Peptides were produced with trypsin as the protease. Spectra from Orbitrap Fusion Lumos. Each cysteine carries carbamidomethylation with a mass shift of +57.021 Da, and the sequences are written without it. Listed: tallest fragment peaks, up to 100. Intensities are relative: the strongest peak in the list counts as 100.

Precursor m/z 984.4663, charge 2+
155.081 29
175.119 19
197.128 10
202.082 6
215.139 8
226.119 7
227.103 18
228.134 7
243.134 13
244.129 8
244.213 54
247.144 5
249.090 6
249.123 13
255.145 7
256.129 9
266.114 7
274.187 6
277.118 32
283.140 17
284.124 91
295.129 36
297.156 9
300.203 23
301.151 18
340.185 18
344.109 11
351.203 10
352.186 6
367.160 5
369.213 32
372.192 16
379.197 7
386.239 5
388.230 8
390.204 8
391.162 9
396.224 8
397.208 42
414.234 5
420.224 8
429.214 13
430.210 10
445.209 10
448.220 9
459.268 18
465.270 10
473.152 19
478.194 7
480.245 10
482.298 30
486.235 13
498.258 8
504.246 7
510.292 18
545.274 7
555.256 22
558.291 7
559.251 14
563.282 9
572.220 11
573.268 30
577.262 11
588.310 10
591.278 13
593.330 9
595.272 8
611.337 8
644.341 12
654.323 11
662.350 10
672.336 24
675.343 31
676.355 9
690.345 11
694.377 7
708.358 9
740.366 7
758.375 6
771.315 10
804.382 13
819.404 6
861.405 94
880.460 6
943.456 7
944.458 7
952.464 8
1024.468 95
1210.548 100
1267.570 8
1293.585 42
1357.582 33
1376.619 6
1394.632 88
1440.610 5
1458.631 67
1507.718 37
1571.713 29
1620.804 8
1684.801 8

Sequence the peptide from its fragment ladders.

Neutral mass 1966.918 Da (precursor m/z 984.4663, 2+).

Series: y; read from: C-terminus; start: water plus a proton (19.018):
y1 175.119: +156.101 = R
y2 274.187: +99.068 = V
y3 388.230: +114.043 = N
y4 459.268: +71.038 = A
y5 588.310: +129.042 = E
y6 675.343: +87.033 = S
y7 804.382: +129.039 = E
y8 861.405: +57.023 = G
y9 1024.468: +163.063 = Y
y10 1210.548: +186.080 = W
y11 1357.582: +147.034 = M(+15.99)
y12 1458.631: +101.049 = T
y13 1571.713: +113.082 = L/I
y14 1684.801: +113.088 = L/I
MH+ exceeds the last y ion by 283.12, corresponding to a gap that could be P + W

b ions: N-terminus first, starting mass one proton (1.007):
b2 155.081: +154.074 = a gap that could be G + P
b3 284.124: +129.043 = E
b4 397.208: +113.084 = L/I
b5 510.292: +113.084 = L/I
b6 611.337: +101.045 = T
b7 758.375: +147.038 = M(+15.99)
b8 944.458: +186.083 = W
b? 1293.585: +349.127 = a gap that could be W + Y

Result: [154.074 Da]ELLTM(+15.99)WYGESEANVR, incomplete where a mass is shown. Mass does not tell L from I, so L stands for either.

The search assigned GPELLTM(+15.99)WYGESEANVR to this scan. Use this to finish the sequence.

154.074 Da is GP, whose residues add up to 154.074.
Whole peptide: calculated 1966.909 Da, measured 1966.918.

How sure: high
Matched peaks: y1 (175.119), y2 (274.187), y3 (388.230), y4 (459.268), y5 (588.310), y6 (675.343), y7 (804.382), y8 (861.405), y9 (1024.468), y10 (1210.548), y11 (1357.582), y12 (1458.631), y13 (1571.713), y14 (1684.801), b2 (155.081), b3 (284.124), b4 (397.208), b5 (510.292), b6 (611.337), b7 (758.375), b8 (944.458), b11 (1293.585), y12-CH4SO (1394.632), y12-H2O (1440.610), y13-CH4SO (1507.718), y14-CH4SO (1620.804), b3-H2O (266.114), b4-H2O (379.197), b6-H2O (593.330), b7-CH4SO (694.377), b7-H2O (740.366), b8-CH4SO (880.460), a3 (256.129), a4 (369.213), a5 (482.298), p-CH4SO 2+ (952.464), internal LT-H2O (197.128), internal LT (215.139), internal PE (227.103), internal EL (243.134), internal TM(+15.99) (249.090), internal PEL (340.185)